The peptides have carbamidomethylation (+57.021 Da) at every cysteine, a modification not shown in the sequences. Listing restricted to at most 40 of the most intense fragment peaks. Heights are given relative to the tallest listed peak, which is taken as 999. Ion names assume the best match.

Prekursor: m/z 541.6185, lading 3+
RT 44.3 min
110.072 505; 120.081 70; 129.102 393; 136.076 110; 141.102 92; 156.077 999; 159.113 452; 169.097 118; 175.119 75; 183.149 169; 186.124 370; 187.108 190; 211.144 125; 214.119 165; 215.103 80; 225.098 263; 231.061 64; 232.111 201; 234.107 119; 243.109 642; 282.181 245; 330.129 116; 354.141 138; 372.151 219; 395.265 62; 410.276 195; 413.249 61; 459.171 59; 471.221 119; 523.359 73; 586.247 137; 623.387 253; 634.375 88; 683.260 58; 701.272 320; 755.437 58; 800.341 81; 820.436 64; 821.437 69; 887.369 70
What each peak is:
| m/z | ion |
|---|---|
| 156.077 | y1 |
| 243.109 | y2 |
| 372.151 | y3 |
| 471.221 | y4 |
| 586.247 | y5 |
| 701.272 | y6 |
| 800.341 | y7 |
| 887.369 | y8 |
| 214.119 | b2 |
| 623.387 | b6 |
| 225.098 | y2-H2O |
| 354.141 | y3-H2O |
| 683.260 | y6-H2O |
| 186.124 | a2 |
| 159.113 | internal SV-CO |
| 169.097 | internal SV-H2O |
| 183.149 | internal PI-CO |
| 187.108 | internal SV |
| 211.144 | internal PI |
| 215.103 | internal VD |
| 231.061 | internal DD |
| 282.181 | internal PIA |
| 330.129 | internal VDD |
| 395.265 | internal PIAL |
| 410.276 | internal KPIA |
| 459.171 | internal DDVE |
| 110.072 | imm H |
Proposed peptide: NVKPIALSVDDVESH [99%]
Modifications: none; Error: +1.6 ppm; Explained intensity: 81%; Bonds covered: 10 of 14; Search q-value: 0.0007; Precursor neutral mass: 1621.834 Da

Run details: Sample species: Synechococcus elongatus PCC 7942 = FACHB-805. Recorded for this sample: strain: PCC 7942; material: isolated thylakoid membranes; genotype: wild type; medium: BG11; treatment: growth light (40 µmol photons m-2 s-1); time: 14 days. Digestion: trypsin. Spectra from Q Exactive.